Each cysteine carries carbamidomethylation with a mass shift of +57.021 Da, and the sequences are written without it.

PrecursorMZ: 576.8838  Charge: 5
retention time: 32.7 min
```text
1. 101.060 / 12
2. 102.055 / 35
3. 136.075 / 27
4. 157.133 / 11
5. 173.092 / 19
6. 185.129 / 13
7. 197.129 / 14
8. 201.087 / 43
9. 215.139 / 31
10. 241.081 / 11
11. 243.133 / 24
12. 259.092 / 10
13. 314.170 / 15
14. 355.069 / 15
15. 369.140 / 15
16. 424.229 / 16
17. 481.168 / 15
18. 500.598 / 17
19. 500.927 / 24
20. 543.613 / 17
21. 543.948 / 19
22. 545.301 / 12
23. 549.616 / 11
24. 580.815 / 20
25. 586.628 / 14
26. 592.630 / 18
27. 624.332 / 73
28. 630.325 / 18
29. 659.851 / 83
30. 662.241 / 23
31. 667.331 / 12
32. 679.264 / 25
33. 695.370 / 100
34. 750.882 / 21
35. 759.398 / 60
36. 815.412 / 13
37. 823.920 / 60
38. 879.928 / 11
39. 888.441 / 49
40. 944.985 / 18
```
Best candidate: YSNDGAALAELEEQAASANKPNFRGTR (probable)
Mods: none
Molecular formula: C121H190N38O44
Calculated mass: 2879.3798 Da
Mass error: +1.0 ppm
Bonds covered: 11 of 26
From protein: A-kinase anchor protein 4 (AKAP4, Q5JQC9)
Location: 714-740
Neutral mass: 2879.383 Da
Residues whose order the peaks leave open: Y1-A7, L8-E10, N19-K20, P21-R27
Fragment assignments:
| m/z | ion |
|---|---|
| 102.055 | imm E |
| 136.075 | imm Y |
| 157.133 | int AL-28 |
| 173.092 | int AE-28 |
| 185.129 | int AL |
| 201.087 | int AE |
| 215.139 | int EL-28 |
| 241.081 | int EE-18 |
| 243.133 | int EL |
| 259.092 | int EE |
| 314.170 | int LAE |
| 424.229 | y7^2 |
| 545.301 | y9^2 |
| 549.616 | y15^3 |
| 580.815 | y10^2 |
| 592.630 | y16^3 |
| 624.332 | y11^2 |
| 630.325 | y17^3 |
| 659.851 | y12^2 |
| 662.241 | b7-17 |
| 679.264 | b7 |
| 695.370 | y13^2 |
| 750.882 | y14-17^2 |
| 759.398 | y14^2 |
| 815.412 | y15-17^2 |
| 823.920 | y15^2 |
| 879.928 | y16-17^2 |
| 888.441 | y16^2 |
| 944.985 | y17^2 |

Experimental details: The sample material stems from Homo sapiens. Enzymatic digestion was performed using trypsin. Fragmentation was carried out by HCD.